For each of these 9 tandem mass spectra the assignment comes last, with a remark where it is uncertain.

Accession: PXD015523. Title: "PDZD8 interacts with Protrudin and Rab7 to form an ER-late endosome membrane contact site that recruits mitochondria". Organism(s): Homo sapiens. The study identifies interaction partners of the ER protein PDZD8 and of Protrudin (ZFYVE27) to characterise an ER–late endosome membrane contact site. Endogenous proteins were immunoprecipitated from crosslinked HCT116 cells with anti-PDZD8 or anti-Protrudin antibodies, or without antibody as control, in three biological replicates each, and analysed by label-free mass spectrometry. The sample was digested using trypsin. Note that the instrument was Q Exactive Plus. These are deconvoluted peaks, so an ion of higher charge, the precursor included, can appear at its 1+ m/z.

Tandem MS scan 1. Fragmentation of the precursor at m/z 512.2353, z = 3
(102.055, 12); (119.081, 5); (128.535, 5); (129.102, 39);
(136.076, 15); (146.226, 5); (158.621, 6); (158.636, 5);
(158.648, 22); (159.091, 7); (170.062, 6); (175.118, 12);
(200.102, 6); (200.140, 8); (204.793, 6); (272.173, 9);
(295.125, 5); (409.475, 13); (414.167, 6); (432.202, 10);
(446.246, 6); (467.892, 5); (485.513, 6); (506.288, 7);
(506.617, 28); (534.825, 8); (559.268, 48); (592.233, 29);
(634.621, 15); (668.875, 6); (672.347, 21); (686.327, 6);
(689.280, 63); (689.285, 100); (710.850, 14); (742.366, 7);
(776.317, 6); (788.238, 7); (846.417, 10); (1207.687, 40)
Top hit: C(cam)RIEISSPC(cam)C(cam)PR (almost certain, 99%)
Molecular formula: C60H103N21O20S3 | Share of listed intensity explained: 41% | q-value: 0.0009 | Organism: Homo sapiens | Precursor neutral mass: 1533.684 Da | Order taken from the database: C1-E4
Peak labels:
(102.055, 12) imm(E); (119.081, 5) none; (128.535, 5) none; (129.102, 39) none;
(136.076, 15) none; (146.226, 5) none; (158.621, 6) none; (158.636, 5) none;
(158.648, 22) none; (159.091, 7) none; (170.062, 6) none; (175.118, 12) y1;
(200.102, 6) none; (200.140, 8) none; (204.793, 6) none; (272.173, 9) y2;
(295.125, 5) none; (409.475, 13) none; (414.167, 6) none; (432.202, 10) y3;
(446.246, 6) none; (467.892, 5) none; (485.513, 6) none; (506.288, 7) none;
(506.617, 28) none; (534.825, 8) none; (559.268, 48) b4; (592.233, 29) y4;
(634.621, 15) none; (668.875, 6) none; (672.347, 21) b5; (686.327, 6) none;
(689.280, 63) none; (689.285, 100) y5; (710.850, 14) none; (742.366, 7) b6-NH3;
(776.317, 6) y6; (788.238, 7) none; (846.417, 10) b7; (1207.687, 40) none

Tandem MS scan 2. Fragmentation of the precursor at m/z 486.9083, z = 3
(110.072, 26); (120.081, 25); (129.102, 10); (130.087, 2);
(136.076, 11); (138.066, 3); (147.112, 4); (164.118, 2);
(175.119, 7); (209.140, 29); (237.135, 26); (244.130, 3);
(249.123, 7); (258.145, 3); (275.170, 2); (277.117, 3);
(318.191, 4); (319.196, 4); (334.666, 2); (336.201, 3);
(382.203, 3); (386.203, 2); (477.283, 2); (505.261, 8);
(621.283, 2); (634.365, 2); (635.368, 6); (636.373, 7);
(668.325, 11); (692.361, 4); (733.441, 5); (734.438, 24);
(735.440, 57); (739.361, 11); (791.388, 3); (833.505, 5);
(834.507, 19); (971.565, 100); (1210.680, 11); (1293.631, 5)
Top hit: FEDKTVAYTEQK (almost certain, 99%)
Molecular formula: C65H99N15O23 | Share of listed intensity explained: 24% | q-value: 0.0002 | Organism: Homo sapiens | Precursor neutral mass: 1457.703 Da | Order taken from the database: F1-E2, D3-T5, T9-E10
Peak labels:
(110.072, 26) none; (120.081, 25) imm(F); (129.102, 10) y1-H2O; (130.087, 2) y1-NH3;
(136.076, 11) imm(Y); (138.066, 3) none; (147.112, 4) y1; (164.118, 2) none;
(175.119, 7) none; (209.140, 29) none; (237.135, 26) none; (244.130, 3) y4-H2O(2+);
(249.123, 7) a2; (258.145, 3) y2-NH3; (275.170, 2) y2; (277.117, 3) b2;
(318.191, 4) none; (319.196, 4) none; (334.666, 2) y5(2+); (336.201, 3) none;
(382.203, 3) none; (386.203, 2) y3-H2O; (477.283, 2) none; (505.261, 8) y4;
(621.283, 2) b5; (634.365, 2) none; (635.368, 6) none; (636.373, 7) none;
(668.325, 11) y5; (692.361, 4) none; (733.441, 5) none; (734.438, 24) none;
(735.440, 57) none; (739.361, 11) y6; (791.388, 3) b7; (833.505, 5) none;
(834.507, 19) none; (971.565, 100) none; (1210.680, 11) none; (1293.631, 5) y11-H2O

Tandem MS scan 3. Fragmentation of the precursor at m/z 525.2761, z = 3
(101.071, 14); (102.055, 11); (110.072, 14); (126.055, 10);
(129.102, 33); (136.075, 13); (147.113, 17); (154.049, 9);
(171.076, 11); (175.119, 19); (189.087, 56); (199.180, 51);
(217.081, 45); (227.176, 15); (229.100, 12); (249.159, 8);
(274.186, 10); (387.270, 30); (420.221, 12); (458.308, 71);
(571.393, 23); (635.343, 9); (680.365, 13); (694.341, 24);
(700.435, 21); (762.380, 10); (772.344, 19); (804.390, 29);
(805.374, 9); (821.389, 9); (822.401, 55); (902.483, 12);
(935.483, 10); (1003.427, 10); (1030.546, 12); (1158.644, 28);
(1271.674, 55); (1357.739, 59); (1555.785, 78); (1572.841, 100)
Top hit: SEAQKQSDELALVR (almost certain, 99%)
Molecular formula: C65H112N20O25 | Share of listed intensity explained: 41% | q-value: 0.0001 | Organism: Homo sapiens | Precursor neutral mass: 1572.806 Da | Order taken from the database: S1-E2, A3-Q4, S7-D8
Peak labels:
(101.071, 14) imm(Q); (102.055, 11) imm(E); (110.072, 14) none; (126.055, 10) none;
(129.102, 33) none; (136.075, 13) none; (147.113, 17) none; (154.049, 9) none;
(171.076, 11) none; (175.119, 19) y1; (189.087, 56) a2; (199.180, 51) none;
(217.081, 45) b2; (227.176, 15) none; (229.100, 12) none; (249.159, 8) none;
(274.186, 10) y2; (387.270, 30) y3; (420.221, 12) none; (458.308, 71) y4;
(571.393, 23) y5; (635.343, 9) y11-NH3(2+); (680.365, 13) none; (694.341, 24) none;
(700.435, 21) y6; (762.380, 10) none; (772.344, 19) none; (804.390, 29) none;
(805.374, 9) none; (821.389, 9) none; (822.401, 55) none; (902.483, 12) y8;
(935.483, 10) none; (1003.427, 10) b9; (1030.546, 12) y9; (1158.644, 28) y10;
(1271.674, 55) none; (1357.739, 59) y12; (1555.785, 78) none; (1572.841, 100) none

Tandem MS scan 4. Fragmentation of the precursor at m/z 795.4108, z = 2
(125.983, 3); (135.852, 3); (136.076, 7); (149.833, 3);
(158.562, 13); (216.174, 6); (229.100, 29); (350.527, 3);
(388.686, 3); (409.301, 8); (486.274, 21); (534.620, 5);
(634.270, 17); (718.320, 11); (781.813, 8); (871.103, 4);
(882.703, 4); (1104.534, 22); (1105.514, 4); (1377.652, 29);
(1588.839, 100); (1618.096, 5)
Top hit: LVWSRSGSAGWLDR (about even, 60%)
Precursor neutral mass: 1588.807 Da
Peak labels:
(125.983, 3) none; (135.852, 3) none; (136.076, 7) none; (149.833, 3) none;
(158.562, 13) none; (216.174, 6) none; (229.100, 29) none; (350.527, 3) none;
(388.686, 3) none; (409.301, 8) none; (486.274, 21) b4; (534.620, 5) none;
(634.270, 17) none; (718.320, 11) none; (781.813, 8) none; (871.103, 4) none;
(882.703, 4) none; (1104.534, 22) y10; (1105.514, 4) none; (1377.652, 29) y12;
(1588.839, 100) none; (1618.096, 5) none

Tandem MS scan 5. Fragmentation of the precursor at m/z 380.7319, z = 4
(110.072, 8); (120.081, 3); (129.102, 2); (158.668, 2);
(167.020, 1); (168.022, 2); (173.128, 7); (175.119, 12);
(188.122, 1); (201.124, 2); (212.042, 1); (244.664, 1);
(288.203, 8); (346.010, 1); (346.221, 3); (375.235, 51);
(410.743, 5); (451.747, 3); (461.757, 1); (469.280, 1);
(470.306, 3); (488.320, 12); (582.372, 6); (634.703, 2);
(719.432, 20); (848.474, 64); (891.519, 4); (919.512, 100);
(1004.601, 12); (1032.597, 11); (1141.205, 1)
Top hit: RLQALHEAILSIR (almost certain, 99%)
Molecular formula: C67H118N22O18 | Share of listed intensity explained: 93% | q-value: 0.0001 | Organism: Homo sapiens | Precursor neutral mass: 1518.898 Da | Order taken from the database: R1-L5
Peak labels:
(110.072, 8) imm(H); (120.081, 3) none; (129.102, 2) none; (158.668, 2) none;
(167.020, 1) none; (168.022, 2) none; (173.128, 7) LS-CO internal; (175.119, 12) y1;
(188.122, 1) y3(2+); (201.124, 2) LS internal; (212.042, 1) none; (244.664, 1) y4(2+);
(288.203, 8) y2; (346.010, 1) none; (346.221, 3) none; (375.235, 51) y3;
(410.743, 5) none; (451.747, 3) b8-NH3(2+); (461.757, 1) none; (469.280, 1) none;
(470.306, 3) y4-H2O; (488.320, 12) y4; (582.372, 6) b5; (634.703, 2) none;
(719.432, 20) b6; (848.474, 64) b7; (891.519, 4) a8; (919.512, 100) b8;
(1004.601, 12) a9; (1032.597, 11) b9; (1141.205, 1) none

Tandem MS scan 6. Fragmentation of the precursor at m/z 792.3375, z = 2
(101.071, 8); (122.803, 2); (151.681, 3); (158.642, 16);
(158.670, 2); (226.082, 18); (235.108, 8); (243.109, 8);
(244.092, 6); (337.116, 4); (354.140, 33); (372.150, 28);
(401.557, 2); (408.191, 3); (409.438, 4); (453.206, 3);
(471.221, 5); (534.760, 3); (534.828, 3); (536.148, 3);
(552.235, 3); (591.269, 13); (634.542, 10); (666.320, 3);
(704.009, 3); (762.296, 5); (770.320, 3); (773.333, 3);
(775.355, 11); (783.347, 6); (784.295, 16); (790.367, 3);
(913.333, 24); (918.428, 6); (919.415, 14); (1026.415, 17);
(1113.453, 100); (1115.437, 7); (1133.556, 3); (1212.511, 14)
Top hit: ENQVSIEC(cam)DTTC(cam)K (almost certain, 99%)
Molecular formula: C61H102N18O27S2 | Share of listed intensity explained: 66% | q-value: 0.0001 | Organism: Homo sapiens | Precursor neutral mass: 1582.660 Da | Order taken from the database: E1-N2, C8-T10, T11-K13
Peak labels:
(101.071, 8) imm(Q); (122.803, 2) none; (151.681, 3) none; (158.642, 16) none;
(158.670, 2) none; (226.082, 18) b2-H2O; (235.108, 8) none; (243.109, 8) NQ internal;
(244.092, 6) b2; (337.116, 4) none; (354.140, 33) b3-H2O; (372.150, 28) b3;
(401.557, 2) none; (408.191, 3) y3; (409.438, 4) none; (453.206, 3) b4-H2O;
(471.221, 5) b4; (534.760, 3) none; (534.828, 3) none; (536.148, 3) none;
(552.235, 3) none; (591.269, 13) none; (634.542, 10) none; (666.320, 3) none;
(704.009, 3) none; (762.296, 5) none; (770.320, 3) none; (773.333, 3) none;
(775.355, 11) none; (783.347, 6) none; (784.295, 16) y6; (790.367, 3) none;
(913.333, 24) y7; (918.428, 6) none; (919.415, 14) none; (1026.415, 17) y8;
(1113.453, 100) y9; (1115.437, 7) none; (1133.556, 3) none; (1212.511, 14) y10

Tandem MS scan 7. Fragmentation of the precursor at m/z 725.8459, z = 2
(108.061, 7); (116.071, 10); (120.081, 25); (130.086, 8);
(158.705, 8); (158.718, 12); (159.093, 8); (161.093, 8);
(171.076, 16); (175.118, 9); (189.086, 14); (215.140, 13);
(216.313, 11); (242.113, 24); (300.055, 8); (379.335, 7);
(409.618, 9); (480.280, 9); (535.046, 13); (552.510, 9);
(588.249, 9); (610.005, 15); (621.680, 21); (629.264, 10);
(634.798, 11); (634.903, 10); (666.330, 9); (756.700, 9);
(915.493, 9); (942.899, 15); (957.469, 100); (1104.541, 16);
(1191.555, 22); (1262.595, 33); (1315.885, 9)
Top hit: TSASFSENFYGLK (highly likely, 90%)
Molecular formula: C66H95N15O22 | Share of listed intensity explained: 54% | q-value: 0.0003 | Organism: Homo sapiens | Precursor neutral mass: 1449.677 Da | Order taken from the database: T1-S2, S6-F9, Y10-K13
Peak labels:
(108.061, 7) none; (116.071, 10) none; (120.081, 25) imm(F); (130.086, 8) y1-NH3;
(158.705, 8) none; (158.718, 12) none; (159.093, 8) none; (161.093, 8) a2;
(171.076, 16) b2-H2O; (175.118, 9) none; (189.086, 14) b2; (215.140, 13) none;
(216.313, 11) none; (242.113, 24) b3-H2O; (300.055, 8) none; (379.335, 7) none;
(409.618, 9) none; (480.280, 9) y4; (535.046, 13) none; (552.510, 9) none;
(588.249, 9) none; (610.005, 15) none; (621.680, 21) none; (629.264, 10) none;
(634.798, 11) none; (634.903, 10) none; (666.330, 9) y12-H2O(2+); (756.700, 9) none;
(915.493, 9) none; (942.899, 15) none; (957.469, 100) y8; (1104.541, 16) y9;
(1191.555, 22) y10; (1262.595, 33) y11; (1315.885, 9) none

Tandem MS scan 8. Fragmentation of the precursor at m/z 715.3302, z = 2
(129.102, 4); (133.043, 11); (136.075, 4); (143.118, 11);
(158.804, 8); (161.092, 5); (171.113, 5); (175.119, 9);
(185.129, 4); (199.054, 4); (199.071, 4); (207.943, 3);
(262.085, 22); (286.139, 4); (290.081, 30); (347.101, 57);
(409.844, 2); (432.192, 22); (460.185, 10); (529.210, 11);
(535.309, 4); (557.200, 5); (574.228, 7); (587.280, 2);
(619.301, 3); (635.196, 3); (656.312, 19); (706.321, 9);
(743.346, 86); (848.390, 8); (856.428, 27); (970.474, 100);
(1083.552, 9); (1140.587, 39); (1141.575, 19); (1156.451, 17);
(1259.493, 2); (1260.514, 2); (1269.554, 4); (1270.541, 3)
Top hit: C(cam)EGINISGNFYR (almost certain, 99%)
Molecular formula: C61H92N18O20S | Share of listed intensity explained: 81% | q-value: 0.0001 | Organism: Homo sapiens | Precursor neutral mass: 1428.646 Da | Order taken from the database: C1-E2, G8-Y11
Peak labels:
(129.102, 4) none; (133.043, 11) a1; (136.075, 4) imm(Y); (143.118, 11) GI-CO internal;
(158.804, 8) none; (161.092, 5) none; (171.113, 5) GI internal; (175.119, 9) y1;
(185.129, 4) none; (199.054, 4) none; (199.071, 4) none; (207.943, 3) none;
(262.085, 22) a2; (286.139, 4) none; (290.081, 30) b2; (347.101, 57) b3;
(409.844, 2) none; (432.192, 22) a4; (460.185, 10) b4; (529.210, 11) none;
(535.309, 4) none; (557.200, 5) b5-NH3; (574.228, 7) b5; (587.280, 2) none;
(619.301, 3) none; (635.196, 3) none; (656.312, 19) y5; (706.321, 9) parent-H2O(2+);
(743.346, 86) y6; (848.390, 8) none; (856.428, 27) y7; (970.474, 100) y8;
(1083.552, 9) y9; (1140.587, 39) y10; (1141.575, 19) none; (1156.451, 17) none;
(1259.493, 2) none; (1260.514, 2) none; (1269.554, 4) none; (1270.541, 3) none

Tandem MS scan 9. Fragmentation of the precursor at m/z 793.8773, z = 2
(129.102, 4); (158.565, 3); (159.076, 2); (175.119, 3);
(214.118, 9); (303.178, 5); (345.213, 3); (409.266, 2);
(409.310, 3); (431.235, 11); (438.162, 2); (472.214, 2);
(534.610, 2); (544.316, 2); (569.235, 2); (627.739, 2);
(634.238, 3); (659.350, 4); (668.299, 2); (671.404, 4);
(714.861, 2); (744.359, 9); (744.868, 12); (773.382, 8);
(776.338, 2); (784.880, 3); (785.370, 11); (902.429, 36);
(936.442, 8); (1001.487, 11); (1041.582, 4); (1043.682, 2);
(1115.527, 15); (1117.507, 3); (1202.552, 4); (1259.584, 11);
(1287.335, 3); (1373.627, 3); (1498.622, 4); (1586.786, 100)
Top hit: VNNGSNVENDIQQR (almost certain, 99%)
Molecular formula: C62H103N23O26 | Share of listed intensity explained: 46% | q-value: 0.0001 | Organism: Homo sapiens | Precursor neutral mass: 1585.740 Da | Order taken from the database: G4-S5
Peak labels:
(129.102, 4) none; (158.565, 3) none; (159.076, 2) none; (175.119, 3) y1;
(214.118, 9) b2; (303.178, 5) y2; (345.213, 3) none; (409.266, 2) none;
(409.310, 3) none; (431.235, 11) y3; (438.162, 2) none; (472.214, 2) b5;
(534.610, 2) none; (544.316, 2) y4; (569.235, 2) b6-NH3; (627.739, 2) none;
(634.238, 3) none; (659.350, 4) y5; (668.299, 2) b7-NH3; (671.404, 4) none;
(714.861, 2) none; (744.359, 9) y13(2+); (744.868, 12) none; (773.382, 8) y6;
(776.338, 2) none; (784.880, 3) parent-H2O(2+); (785.370, 11) parent-NH3(2+); (902.429, 36) y7;
(936.442, 8) none; (1001.487, 11) y8; (1041.582, 4) none; (1043.682, 2) none;
(1115.527, 15) y9; (1117.507, 3) none; (1202.552, 4) none; (1259.584, 11) y11;
(1287.335, 3) none; (1373.627, 3) y12; (1498.622, 4) none; (1586.786, 100) none